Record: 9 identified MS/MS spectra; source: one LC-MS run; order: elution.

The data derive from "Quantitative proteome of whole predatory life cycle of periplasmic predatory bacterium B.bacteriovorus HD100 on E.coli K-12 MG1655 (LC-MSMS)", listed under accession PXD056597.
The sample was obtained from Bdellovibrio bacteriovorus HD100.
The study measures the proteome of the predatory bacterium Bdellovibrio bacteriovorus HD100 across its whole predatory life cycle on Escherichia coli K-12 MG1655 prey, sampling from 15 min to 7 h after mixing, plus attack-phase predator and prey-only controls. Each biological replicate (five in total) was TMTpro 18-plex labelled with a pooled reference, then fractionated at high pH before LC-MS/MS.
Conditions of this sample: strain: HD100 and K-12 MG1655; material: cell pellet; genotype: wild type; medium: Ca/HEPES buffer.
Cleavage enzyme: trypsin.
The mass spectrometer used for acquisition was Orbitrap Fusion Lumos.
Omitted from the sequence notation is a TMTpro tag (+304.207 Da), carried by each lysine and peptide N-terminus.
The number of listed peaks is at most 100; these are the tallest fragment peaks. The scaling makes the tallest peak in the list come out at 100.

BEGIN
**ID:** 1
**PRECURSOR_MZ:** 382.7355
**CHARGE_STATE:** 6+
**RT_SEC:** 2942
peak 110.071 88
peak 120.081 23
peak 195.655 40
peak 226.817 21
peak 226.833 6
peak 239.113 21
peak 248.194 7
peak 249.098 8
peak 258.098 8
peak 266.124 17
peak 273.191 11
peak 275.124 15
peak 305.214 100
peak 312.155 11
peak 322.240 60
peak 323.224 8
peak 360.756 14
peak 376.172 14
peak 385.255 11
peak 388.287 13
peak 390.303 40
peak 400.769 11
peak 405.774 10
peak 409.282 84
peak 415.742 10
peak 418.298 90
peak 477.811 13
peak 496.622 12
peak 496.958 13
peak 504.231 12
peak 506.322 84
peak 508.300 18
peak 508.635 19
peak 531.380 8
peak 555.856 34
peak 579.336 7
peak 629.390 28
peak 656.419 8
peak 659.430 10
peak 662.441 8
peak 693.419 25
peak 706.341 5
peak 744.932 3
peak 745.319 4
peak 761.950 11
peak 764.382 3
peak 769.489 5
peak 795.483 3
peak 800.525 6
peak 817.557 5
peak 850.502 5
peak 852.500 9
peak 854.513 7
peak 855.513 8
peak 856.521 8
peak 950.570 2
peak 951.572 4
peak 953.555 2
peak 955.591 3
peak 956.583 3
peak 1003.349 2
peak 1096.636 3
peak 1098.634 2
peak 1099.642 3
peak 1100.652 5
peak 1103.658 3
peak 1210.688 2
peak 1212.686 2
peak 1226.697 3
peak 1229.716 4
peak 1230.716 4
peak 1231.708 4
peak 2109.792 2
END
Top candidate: ILTHHQFVGHPLRK, almost certain, 99%
Ion assignments:
* 110.071 = immonium H
* 120.081 = immonium F
* 239.113 = TH internal
* 266.124 = HQ internal
* 273.191 = y4^3
* 275.124 = HH internal
* 305.214 = intact tag
* 360.756 = y3^2
* 376.172 = THH internal
* 390.303 = a1
* 400.769 = y4-17^2
* 409.282 = y4^2
* 418.298 = b1
* 477.811 = y5^2
* 504.231 = THHQ internal
* 506.322 = y6^2
* 508.300 = y10^3
* 508.635 = y10^3+i
* 531.380 = b2
* 555.856 = y7^2
* 629.390 = y8^2
* 693.419 = y9^2
* 761.950 = y10^2
* 769.489 = b4
* 800.525 = y4-17
* 817.557 = y4

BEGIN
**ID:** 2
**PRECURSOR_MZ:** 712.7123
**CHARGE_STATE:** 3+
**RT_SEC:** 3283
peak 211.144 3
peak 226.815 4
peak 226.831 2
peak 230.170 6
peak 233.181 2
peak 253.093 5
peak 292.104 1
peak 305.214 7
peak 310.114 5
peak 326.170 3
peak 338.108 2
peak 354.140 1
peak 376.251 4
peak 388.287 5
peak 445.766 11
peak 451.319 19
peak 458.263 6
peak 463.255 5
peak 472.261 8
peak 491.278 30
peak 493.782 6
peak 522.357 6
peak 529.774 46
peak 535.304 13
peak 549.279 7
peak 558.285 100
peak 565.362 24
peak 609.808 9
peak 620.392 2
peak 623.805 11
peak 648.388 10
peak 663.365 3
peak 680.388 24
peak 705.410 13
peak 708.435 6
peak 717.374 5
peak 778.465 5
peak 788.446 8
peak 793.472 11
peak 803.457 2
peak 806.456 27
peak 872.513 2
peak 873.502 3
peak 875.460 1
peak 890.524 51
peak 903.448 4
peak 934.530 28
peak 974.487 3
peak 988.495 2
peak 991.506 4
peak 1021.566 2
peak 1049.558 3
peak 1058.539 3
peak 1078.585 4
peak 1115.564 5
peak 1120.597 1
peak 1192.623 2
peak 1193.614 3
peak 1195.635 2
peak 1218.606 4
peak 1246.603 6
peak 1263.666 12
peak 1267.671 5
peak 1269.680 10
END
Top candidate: TEIGTHDGMPLDNK, almost certain, 99%
Ion assignments:
* 211.144 = PL internal
* 253.093 = HD internal
* 305.214 = intact tag
* 310.114 = HDG internal
* 326.170 = PLD internal
* 354.140 = THD internal
* 445.766 = y5^2
* 451.319 = y1
* 463.255 = b6-18^2
* 472.261 = b6^2
* 529.774 = b7^2
* 535.304 = b2
* 549.279 = b8-18^2
* 558.285 = b8^2
* 565.362 = y2
* 620.392 = a3
* 623.805 = b9^2
* 648.388 = b3
* 663.365 = y3-17
* 680.388 = y3
* 705.410 = b4
* 778.465 = a5
* 788.446 = b5-18
* 793.472 = y4
* 806.456 = b5
* 872.513 = y5-18
* 873.502 = y5-17
* 890.524 = y5
* 1021.566 = y6
* 1058.539 = b7
* 1078.585 = y7
* 1115.564 = b8
* 1193.614 = y8
* 1218.606 = a9
* 1246.603 = b9

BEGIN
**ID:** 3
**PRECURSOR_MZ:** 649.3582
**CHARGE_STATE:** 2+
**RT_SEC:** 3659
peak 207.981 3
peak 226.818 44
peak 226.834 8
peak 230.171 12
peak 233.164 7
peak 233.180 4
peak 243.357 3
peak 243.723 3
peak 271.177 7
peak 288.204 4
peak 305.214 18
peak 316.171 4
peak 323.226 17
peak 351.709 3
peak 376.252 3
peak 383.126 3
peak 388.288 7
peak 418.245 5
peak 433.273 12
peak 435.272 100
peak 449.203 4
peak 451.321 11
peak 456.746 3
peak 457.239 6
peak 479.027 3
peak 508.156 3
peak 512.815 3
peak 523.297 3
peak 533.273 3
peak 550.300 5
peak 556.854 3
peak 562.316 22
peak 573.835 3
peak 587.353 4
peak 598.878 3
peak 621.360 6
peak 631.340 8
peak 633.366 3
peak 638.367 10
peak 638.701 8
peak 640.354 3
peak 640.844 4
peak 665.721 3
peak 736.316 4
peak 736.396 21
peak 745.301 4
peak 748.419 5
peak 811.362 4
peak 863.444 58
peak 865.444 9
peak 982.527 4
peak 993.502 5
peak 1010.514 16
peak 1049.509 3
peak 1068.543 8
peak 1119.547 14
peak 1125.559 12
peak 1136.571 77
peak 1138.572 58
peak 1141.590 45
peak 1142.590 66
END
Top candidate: QESVDFLR, almost certain, 98%
Ion assignments:
* 271.177 = y2-17
* 288.204 = y2
* 305.214 = intact tag
* 418.245 = y3-17
* 433.273 = b1
* 435.272 = y3
* 449.203 = SVDF internal
* 533.273 = y4-17
* 550.300 = y4
* 562.316 = b2
* 621.360 = a3
* 631.340 = b3-18
* 640.354 = prec-18^2
* 640.844 = prec-17^2
* 736.396 = y6
* 748.419 = b4
* 863.444 = b5
* 865.444 = y7
* 1010.514 = b6

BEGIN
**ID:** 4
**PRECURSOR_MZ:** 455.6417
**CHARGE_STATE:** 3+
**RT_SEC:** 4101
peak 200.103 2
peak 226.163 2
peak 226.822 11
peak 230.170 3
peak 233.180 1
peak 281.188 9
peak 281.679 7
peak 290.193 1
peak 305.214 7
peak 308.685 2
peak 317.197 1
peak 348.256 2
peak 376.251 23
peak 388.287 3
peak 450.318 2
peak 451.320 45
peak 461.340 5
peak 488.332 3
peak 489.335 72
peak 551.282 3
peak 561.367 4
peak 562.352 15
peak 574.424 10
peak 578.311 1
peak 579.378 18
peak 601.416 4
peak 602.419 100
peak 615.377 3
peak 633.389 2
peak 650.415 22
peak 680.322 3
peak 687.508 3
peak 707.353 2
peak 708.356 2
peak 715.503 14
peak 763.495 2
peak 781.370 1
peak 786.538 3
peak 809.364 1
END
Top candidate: ALLIAQK, almost certain, 99%
Ion assignments:
* 200.103 = AQ internal
* 226.163 = y1^2
* 281.679 = y2-17^2
* 290.193 = y2^2
* 305.214 = intact tag
* 317.197 = y3-17^2
* 348.256 = a1
* 376.251 = b1
* 451.320 = y1
* 461.340 = a2
* 489.335 = b2
* 561.367 = y2-18
* 562.352 = y2-17
* 574.424 = a3
* 579.378 = y2
* 602.419 = b3
* 633.389 = y3-17
* 650.415 = y3
* 687.508 = a4
* 715.503 = b4
* 763.495 = y4
* 786.538 = b5

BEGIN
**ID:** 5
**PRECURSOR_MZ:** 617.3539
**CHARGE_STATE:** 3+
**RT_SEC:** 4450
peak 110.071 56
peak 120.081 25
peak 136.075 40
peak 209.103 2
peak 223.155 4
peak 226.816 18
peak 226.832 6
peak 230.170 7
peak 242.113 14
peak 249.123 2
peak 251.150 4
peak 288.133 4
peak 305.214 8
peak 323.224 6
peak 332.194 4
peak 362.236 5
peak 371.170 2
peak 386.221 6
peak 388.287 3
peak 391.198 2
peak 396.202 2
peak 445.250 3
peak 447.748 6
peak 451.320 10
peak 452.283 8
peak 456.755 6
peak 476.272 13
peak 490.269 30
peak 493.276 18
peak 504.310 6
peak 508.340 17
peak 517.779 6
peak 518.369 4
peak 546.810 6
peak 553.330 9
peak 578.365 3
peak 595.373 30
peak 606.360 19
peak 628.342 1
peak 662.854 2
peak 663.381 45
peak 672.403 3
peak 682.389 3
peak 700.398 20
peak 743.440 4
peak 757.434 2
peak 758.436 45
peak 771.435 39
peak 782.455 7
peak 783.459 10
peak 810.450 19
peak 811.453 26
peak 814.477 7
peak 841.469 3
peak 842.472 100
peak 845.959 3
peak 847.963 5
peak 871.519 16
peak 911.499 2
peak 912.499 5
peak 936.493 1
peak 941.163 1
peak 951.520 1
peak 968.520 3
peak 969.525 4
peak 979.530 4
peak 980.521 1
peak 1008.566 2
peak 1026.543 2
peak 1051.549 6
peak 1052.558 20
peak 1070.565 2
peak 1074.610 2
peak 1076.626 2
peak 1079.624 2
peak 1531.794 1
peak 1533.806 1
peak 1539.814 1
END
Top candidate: FTFAAHLYSGK, almost certain, 99%
Ion assignments:
* 110.071 = immonium H
* 120.081 = immonium F
* 136.075 = immonium Y
* 209.103 = AH internal
* 223.155 = HL-28 internal
* 249.123 = TF internal
* 251.150 = HL internal
* 305.214 = intact tag
* 391.198 = TFAA internal
* 451.320 = y1
* 452.283 = b1
* 490.269 = b6^2
* 508.340 = y2
* 546.810 = b7^2
* 553.330 = b2
* 595.373 = y3
* 628.342 = b8^2
* 662.854 = b9-18^2
* 672.403 = a3
* 682.389 = b3-18
* 700.398 = b3
* 743.440 = a4
* 758.436 = y4
* 771.435 = b4
* 814.477 = a5
* 842.472 = b5
* 871.519 = y5
* 979.530 = b6
* 1074.610 = b7-18
* 1079.624 = y7

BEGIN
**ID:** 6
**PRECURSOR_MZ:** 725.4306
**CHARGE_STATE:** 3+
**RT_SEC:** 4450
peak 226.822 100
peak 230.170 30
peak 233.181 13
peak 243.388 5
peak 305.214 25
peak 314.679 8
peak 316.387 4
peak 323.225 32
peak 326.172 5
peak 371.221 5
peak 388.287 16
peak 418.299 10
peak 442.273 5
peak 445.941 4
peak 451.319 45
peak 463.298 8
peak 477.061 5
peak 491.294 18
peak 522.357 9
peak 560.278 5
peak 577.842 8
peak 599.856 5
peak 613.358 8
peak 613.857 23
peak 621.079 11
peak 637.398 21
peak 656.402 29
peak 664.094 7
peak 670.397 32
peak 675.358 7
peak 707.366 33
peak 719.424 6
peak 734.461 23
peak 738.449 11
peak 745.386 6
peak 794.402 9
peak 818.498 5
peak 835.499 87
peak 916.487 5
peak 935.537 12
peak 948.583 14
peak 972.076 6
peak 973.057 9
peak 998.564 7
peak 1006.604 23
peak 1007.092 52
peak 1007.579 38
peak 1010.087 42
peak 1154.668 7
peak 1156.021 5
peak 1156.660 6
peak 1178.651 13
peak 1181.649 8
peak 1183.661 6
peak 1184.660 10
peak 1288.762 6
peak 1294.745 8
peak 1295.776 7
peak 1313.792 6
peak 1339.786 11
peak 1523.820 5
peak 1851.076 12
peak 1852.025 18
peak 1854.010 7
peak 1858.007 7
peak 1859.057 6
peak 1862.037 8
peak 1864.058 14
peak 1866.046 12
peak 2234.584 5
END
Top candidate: WTDSKLPTWK, almost certain, 99%
Ion assignments:
* 305.214 = intact tag
* 451.319 = y1
* 463.298 = a1
* 491.294 = b1
* 613.857 = b5^2
* 637.398 = y2
* 670.397 = b6^2
* 707.366 = b3
* 719.424 = prec-18^3
* 734.461 = y7^2
* 738.449 = y3
* 794.402 = b4
* 835.499 = y4
* 948.583 = y5
* 1339.786 = b6

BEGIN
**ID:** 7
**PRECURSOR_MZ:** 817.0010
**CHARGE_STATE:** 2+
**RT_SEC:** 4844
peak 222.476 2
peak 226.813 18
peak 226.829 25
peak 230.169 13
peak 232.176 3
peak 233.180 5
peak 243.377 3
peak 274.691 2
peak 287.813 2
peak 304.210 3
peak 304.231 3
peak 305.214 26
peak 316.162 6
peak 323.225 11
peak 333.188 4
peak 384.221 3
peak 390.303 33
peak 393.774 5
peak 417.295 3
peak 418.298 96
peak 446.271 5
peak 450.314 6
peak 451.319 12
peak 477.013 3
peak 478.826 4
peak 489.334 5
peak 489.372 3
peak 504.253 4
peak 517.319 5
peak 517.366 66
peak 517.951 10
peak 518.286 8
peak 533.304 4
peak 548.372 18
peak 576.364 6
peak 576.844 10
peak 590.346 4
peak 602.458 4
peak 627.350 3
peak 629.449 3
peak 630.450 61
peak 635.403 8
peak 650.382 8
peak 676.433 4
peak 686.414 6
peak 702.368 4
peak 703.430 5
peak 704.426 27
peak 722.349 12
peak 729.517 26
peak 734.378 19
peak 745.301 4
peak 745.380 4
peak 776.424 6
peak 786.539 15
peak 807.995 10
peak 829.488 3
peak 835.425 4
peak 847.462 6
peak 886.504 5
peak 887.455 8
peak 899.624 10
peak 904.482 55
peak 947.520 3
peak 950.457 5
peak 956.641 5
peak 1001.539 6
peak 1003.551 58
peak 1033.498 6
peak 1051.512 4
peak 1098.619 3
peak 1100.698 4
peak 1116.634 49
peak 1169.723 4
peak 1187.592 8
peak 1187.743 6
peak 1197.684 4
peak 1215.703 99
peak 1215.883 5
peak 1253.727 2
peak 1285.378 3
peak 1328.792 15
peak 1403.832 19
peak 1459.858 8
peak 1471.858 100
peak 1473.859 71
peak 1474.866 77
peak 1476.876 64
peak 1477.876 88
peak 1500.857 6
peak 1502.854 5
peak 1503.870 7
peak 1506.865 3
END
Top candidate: IVIVGLGGSSLGTR, almost certain, 99%
Ion assignments:
* 305.214 = intact tag
* 316.162 = y3-17
* 333.188 = y3
* 390.303 = a1
* 418.298 = b1
* 446.271 = y4
* 489.372 = a2
* 517.366 = b2
* 533.304 = y5
* 602.458 = a3
* 630.450 = b3
* 729.517 = b4
* 734.378 = y8
* 786.539 = b5
* 807.995 = prec-18^2
* 847.462 = y9
* 887.455 = y10-17
* 899.624 = b6
* 904.482 = y10
* 956.641 = b7
* 1003.551 = y11
* 1098.619 = y12-18
* 1100.698 = b9
* 1116.634 = y12
* 1169.723 = b10-18
* 1197.684 = y13-18
* 1215.703 = y13

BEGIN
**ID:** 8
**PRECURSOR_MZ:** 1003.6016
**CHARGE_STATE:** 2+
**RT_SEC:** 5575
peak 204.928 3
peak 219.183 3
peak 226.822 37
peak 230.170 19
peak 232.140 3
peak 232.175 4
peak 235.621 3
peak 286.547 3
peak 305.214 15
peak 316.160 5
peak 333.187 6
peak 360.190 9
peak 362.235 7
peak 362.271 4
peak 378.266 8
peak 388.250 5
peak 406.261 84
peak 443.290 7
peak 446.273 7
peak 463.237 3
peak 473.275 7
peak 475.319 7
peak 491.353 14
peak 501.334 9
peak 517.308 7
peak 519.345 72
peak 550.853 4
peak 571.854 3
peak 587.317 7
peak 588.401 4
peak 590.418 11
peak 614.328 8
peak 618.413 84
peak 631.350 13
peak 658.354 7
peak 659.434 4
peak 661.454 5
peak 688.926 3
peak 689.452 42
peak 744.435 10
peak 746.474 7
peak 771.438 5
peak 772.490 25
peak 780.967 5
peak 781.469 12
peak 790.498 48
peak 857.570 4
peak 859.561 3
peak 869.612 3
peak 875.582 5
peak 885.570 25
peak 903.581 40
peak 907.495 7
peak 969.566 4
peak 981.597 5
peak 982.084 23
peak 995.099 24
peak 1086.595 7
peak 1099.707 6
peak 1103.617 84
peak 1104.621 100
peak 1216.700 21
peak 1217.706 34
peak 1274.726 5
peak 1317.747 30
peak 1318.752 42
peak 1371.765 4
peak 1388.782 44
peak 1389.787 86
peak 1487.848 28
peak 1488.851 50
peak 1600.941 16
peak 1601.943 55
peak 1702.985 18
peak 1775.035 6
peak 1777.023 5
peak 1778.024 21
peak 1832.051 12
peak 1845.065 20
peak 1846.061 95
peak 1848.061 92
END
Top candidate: TLVATLPVYLNALTGR, almost certain, 99%
Ion assignments:
* 232.140 = y2
* 305.214 = intact tag
* 316.160 = y3-17
* 333.187 = y3
* 360.190 = PVY internal
* 378.266 = a1
* 406.261 = b1
* 446.273 = y4
* 473.275 = LPVY internal
* 491.353 = a2
* 501.334 = b2-18
* 517.308 = y5
* 519.345 = b2
* 587.317 = PVYLN internal
* 590.418 = a3
* 614.328 = y6-17
* 618.413 = b3
* 631.350 = y6
* 658.354 = PVYLNA internal
* 661.454 = a4
* 689.452 = b4
* 744.435 = y7
* 772.490 = b5-18
* 790.498 = b5
* 875.582 = a6
* 885.570 = b6-18
* 903.581 = b6
* 907.495 = y8
* 1086.595 = y10-17
* 1099.707 = b8
* 1103.617 = y10
* 1104.621 = y10+i
* 1216.700 = y11
* 1317.747 = y12
* 1318.752 = y12+i
* 1371.765 = y13-17
* 1388.782 = y13
* 1487.848 = y14
* 1600.941 = y15

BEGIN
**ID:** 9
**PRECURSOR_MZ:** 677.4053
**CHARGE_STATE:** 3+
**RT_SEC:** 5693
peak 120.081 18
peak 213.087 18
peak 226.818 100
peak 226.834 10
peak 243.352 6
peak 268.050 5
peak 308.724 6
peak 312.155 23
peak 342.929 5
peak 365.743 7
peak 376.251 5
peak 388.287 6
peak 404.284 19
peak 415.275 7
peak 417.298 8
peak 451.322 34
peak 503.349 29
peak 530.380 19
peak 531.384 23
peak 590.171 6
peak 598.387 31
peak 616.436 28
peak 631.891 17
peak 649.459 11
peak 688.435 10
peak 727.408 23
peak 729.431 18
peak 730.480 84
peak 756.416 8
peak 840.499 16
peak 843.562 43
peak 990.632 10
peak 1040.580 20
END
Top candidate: VVLNIFPDVMFK, almost certain, 99%
Ion assignments:
* 120.081 = immonium F
* 213.087 = PD internal
* 312.155 = PDV internal
* 404.284 = b1
* 451.322 = y1
* 503.349 = b2
* 598.387 = y2
* 616.436 = b3
* 729.431 = y3
* 730.480 = b4
* 843.562 = b5
* 990.632 = b6
* 1040.580 = y6